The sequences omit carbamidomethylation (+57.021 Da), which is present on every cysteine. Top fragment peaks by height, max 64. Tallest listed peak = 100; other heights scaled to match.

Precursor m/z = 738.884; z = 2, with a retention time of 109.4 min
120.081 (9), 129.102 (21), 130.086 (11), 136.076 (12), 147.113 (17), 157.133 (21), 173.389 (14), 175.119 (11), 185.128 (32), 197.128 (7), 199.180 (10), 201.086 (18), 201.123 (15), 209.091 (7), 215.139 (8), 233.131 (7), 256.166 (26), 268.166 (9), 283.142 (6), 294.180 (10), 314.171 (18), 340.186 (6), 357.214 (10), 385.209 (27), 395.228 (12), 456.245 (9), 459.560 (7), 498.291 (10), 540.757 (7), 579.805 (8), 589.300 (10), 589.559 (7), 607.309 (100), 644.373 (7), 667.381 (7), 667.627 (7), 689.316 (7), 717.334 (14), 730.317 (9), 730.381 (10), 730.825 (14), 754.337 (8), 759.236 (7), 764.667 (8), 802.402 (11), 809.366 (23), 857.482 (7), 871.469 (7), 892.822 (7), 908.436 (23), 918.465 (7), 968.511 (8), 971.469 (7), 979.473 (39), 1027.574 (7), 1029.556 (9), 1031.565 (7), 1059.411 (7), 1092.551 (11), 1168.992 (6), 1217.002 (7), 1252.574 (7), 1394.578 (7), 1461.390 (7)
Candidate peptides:
  ALAEIAVSDPDTFK, probability 0.99
Modified residues: none
Chemical formula: C66H105N15O23
Intensity explained: 55%
Order taken from the database: A1-L2, S8-D9, P10-D11
Fragment annotation: 607.309: y5, 979.473: y9, 185.128: b2, 385.209: b4, 256.166: b3, 809.366: y7, 908.436: y8, 157.133: a2, 129.102: y1-H2O, 201.086: int(AE), 314.171: int(LAE), 147.113: y1, 395.228: y3, 130.086: y1-NH3, 1092.551: y10, 589.300: y5-H2O, 498.291: b5, 294.180: y2, 357.214: a4, 120.081: F immonium

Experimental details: Experimental condition: organism: human gut microbiota; material: fecal microbes (stool). The sample was digested using trypsin. Acquired on Orbitrap Fusion with HCD.